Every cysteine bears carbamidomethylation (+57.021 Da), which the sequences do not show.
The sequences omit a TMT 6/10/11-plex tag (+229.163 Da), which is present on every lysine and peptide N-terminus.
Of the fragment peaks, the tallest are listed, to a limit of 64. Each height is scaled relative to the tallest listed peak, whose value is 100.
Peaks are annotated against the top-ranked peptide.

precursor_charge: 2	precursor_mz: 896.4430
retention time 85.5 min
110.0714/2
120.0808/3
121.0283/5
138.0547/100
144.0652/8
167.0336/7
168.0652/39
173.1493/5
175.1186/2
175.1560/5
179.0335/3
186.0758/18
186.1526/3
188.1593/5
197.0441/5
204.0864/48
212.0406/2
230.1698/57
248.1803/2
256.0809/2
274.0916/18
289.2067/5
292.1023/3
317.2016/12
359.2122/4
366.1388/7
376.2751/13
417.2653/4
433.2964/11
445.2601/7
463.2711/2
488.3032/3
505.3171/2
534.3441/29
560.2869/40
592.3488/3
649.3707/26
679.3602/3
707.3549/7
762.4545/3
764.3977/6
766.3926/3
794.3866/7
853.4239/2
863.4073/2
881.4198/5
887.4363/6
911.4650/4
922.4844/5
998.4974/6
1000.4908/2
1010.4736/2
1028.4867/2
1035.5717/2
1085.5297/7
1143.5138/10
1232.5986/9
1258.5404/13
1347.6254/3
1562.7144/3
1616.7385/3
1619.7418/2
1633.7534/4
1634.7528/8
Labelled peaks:
* 376.2751 = y(1)
* 433.2964 = y(2)
* 534.3441 = y(3)
* 649.3707 = y(4)
* 764.3977 = y(5)
* 911.4650 = y(6)
* 998.4974 = y(7)
* 1085.5297 = y(8)
* 1232.5986 = y(9)
* 1347.6254 = y(10)
* 317.2016 = b(1)
* 445.2601 = b(2)
* 560.2869 = b(3)
* 707.3549 = b(4)
* 794.3866 = b(5)
* 881.4198 = b(6)
* 1028.4867 = b(7)
* 1143.5138 = b(8)
* 1258.5404 = b(9)
* 863.4073 = b(6)-H2O
* 1010.4736 = b(7)-H2O
* 289.2067 = a(1)
* 417.2653 = a(2)
* 679.3602 = a(4)
* 766.3926 = a(5)
* 853.4239 = a(6)
* 1000.4908 = a(7)
* 887.4363 = parent-H2O^2
* 120.0808 = immonium F
* 230.1698 = intact tag
Proposed peptide: SQDFSSFDDTGK
Confidence: very high
PTMs: only the fixed ones
Formula: C72[13C]8H120N16[15N]2O28
Calculated mass: 1790.8729 Da
Precursor error: -0.8 ppm
Share of listed intensity explained: 48%
Protein match: Protein NEDD1 (Nedd1, P33215)
Position in protein: 392-403
Neutral mass: 1790.871 Da
Order not shown by the fragments: none

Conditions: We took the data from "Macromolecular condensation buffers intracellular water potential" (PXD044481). Source organism: Mus musculus. The proteins had been digested by trypsin. The instrument was Q Exactive, and the fragmentation method was HCD.